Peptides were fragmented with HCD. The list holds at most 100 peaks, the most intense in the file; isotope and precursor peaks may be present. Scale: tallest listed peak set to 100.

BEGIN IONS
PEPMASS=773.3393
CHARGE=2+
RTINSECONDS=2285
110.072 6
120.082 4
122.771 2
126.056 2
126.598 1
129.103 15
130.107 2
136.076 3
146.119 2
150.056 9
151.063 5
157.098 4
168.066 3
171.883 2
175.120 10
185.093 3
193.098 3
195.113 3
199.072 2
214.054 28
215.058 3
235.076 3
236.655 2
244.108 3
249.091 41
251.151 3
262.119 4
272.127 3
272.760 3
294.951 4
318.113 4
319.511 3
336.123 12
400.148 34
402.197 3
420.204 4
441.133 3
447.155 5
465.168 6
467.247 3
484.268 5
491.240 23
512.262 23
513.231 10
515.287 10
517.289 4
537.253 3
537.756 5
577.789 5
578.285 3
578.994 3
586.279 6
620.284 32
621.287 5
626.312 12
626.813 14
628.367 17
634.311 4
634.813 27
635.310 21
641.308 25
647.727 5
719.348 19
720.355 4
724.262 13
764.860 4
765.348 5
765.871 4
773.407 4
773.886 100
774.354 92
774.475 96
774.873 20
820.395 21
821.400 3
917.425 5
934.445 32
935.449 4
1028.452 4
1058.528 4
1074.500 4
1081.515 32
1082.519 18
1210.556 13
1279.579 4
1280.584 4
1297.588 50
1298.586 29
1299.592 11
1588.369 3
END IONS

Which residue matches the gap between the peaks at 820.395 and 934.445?
Gap 114.050: asparagine (N), residue mass 114.043.

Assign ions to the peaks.
y1 +R at 175.120; y3 +NM at 420.204; y4 +A at 491.240; y5 +E at 620.284; y6 +V at 719.348; y7 +T at 820.395; y8 +N at 934.445; y9 +F at 1081.515; y10 +E at 1210.556; y11 +S at 1297.588; b2 +TM[+15.9949] at 249.091; b3 +S at 336.123; b4 +E at 465.168; y8-NH3 at 917.425; y11-H2O at 1279.579; b2-CH4SO at 185.093; b3-CH4SO at 272.127; b3-H2O at 318.113; b4-H2O at 447.155; internal M[+15.9949]S at 235.076; internal FN at 262.119; immonium F at 120.082; y5 iso1 at 621.287; y6 iso1 at 720.355; y7 iso1 at 821.400; y8 iso1 at 935.449; y9 iso1 at 1082.519; y11-H2O iso1 at 1280.584; y11 iso1 at 1298.586; y11 iso2 at 1299.592

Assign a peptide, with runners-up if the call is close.
1) TM[+15.9949]SEFNTVEANMR (very strong)

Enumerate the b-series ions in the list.
b2, b3 and b4.

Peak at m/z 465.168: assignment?
What appears at m/z 465.168 is b4, namely the first 4 residues (TMSE), charge 1+.